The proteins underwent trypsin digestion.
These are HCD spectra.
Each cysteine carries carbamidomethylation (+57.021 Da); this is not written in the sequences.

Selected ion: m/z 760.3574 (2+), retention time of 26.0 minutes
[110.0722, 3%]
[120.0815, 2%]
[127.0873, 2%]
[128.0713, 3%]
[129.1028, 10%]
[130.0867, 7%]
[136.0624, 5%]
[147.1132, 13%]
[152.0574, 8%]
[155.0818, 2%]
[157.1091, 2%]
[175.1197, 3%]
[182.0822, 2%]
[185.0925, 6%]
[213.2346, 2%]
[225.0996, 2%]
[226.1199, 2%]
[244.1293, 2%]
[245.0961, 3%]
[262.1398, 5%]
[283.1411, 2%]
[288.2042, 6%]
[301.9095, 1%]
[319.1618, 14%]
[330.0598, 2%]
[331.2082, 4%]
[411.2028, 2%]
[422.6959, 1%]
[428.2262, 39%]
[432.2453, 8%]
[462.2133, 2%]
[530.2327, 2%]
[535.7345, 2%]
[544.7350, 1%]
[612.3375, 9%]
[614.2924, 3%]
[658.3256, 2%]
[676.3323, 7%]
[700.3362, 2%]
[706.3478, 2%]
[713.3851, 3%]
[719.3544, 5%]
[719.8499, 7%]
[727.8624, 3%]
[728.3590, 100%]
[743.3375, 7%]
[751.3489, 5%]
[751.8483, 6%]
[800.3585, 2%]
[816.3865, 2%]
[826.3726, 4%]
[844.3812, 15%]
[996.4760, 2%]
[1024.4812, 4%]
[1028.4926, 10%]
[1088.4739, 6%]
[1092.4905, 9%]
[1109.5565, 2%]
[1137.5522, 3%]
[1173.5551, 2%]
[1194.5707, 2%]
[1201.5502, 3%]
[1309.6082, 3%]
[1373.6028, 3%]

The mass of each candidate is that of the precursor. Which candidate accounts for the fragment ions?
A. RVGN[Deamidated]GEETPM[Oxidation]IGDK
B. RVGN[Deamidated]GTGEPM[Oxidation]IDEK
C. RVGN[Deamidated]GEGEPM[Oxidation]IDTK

RVGN[Deamidated]GEETPM[Oxidation]IGDK, candidate A.

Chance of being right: 98%
Annotation: p-CH4SO++ = 728.3590, b4+ = 428.2262, b8+ = 844.3812, y3+ = 319.1618, y1+ = 147.1132, y10-CH4SO+ = 1028.4926, y1-H2O+ = 129.1028, y10+ = 1092.4905, y6-CH4SO+ = 612.3375, y4+ = 432.2453, y6+ = 676.3323, b7+ = 743.3375, y1-NH3+ = 130.0867, b10+ = 1088.4739, p-NH3++ = 751.8483, p-H2O++ = 751.3489, y2+ = 262.1398, b8-H2O+ = 826.3726, b13-CH4SO+ = 1309.6082, b13+ = 1373.6028, b6+ = 614.2924, y7-CH4SO+ = 713.3851, int PM[Oxidation] = 245.0961, b11-CH4SO+ = 1137.5522, b11+ = 1201.5502, a8+ = 816.3865, int PM[Oxidation]IGD = 530.2327, y6-H2O+ = 658.3256, a11+ = 1173.5551, b4-NH3+ = 411.2028, b12-CH4SO+ = 1194.5707, b10-H2O++ = 535.7345, b9-H2O++ = 462.2133, y2-H2O+ = 244.1293, b10++ = 544.7350, b8++ = 422.6959